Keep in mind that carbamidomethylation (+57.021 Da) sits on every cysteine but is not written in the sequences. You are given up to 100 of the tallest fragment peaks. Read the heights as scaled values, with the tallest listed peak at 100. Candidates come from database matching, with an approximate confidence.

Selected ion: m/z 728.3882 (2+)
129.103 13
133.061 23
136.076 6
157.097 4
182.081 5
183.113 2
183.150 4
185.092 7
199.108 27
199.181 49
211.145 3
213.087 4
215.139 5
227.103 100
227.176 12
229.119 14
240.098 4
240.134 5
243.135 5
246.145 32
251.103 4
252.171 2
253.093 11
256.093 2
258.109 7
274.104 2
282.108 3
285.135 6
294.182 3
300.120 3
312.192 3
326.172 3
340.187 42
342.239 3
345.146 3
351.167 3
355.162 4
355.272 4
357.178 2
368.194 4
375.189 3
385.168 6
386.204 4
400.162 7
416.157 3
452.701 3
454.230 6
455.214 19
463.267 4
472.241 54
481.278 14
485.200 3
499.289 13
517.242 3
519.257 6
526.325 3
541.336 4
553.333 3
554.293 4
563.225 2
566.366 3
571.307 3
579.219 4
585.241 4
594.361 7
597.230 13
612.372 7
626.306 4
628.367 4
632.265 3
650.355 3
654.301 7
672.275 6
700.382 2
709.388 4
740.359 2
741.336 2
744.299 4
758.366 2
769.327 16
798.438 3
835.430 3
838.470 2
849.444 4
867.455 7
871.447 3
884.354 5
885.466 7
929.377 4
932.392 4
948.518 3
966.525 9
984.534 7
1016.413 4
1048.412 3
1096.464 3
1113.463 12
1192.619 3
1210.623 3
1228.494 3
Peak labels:
y1 133.061
y2 246.145
y3 375.189
y4 472.241
y5 571.307
b2 258.109
b3 386.204
b4 499.289
b5 612.372
b7 798.438
b8 885.466
b9 984.534
b11 1210.623
y2-NH3 229.119
y3-H2O 357.178
y4-H2O 454.230
y4-NH3 455.214
b2-H2O 240.098
b3-H2O 368.194
b4-H2O 481.278
b5-H2O 594.361
b6-H2O 709.388
b8-H2O 867.455
b9-H2O 966.525
b11-H2O 1192.619
internal DAS-H2O 256.093
internal DAS 274.104
internal VPE 326.172
internal PEL 340.187
internal KLI 355.272
Match: EQKLIDASVPELN, probability 99%
Chemical formula: C63H106N16O23
Precursor mass error: +0.1 ppm
Matched intensity: 39%
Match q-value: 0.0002
Observed mass: 1454.762 Da
Cleavage: one end was not made by the enzyme

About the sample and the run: Derived from Caenorhabditis elegans. Experimental condition: strain: syp-4::ha(ie29); gfp::cosa-1(meIs8); genotype: HA-tagged SYP-4, GFP-tagged COSA-1; material: meiotic nuclei from germline; time: young adult (48 hours after L1); medium: peptone-enriched nematode growth medium with E. coli OP50; treatment: bait: anti-HA antibody (SYP-4::HA); extract: anti-HA immunoprecipitation, in-gel digestion. Digestion: chymotrypsin.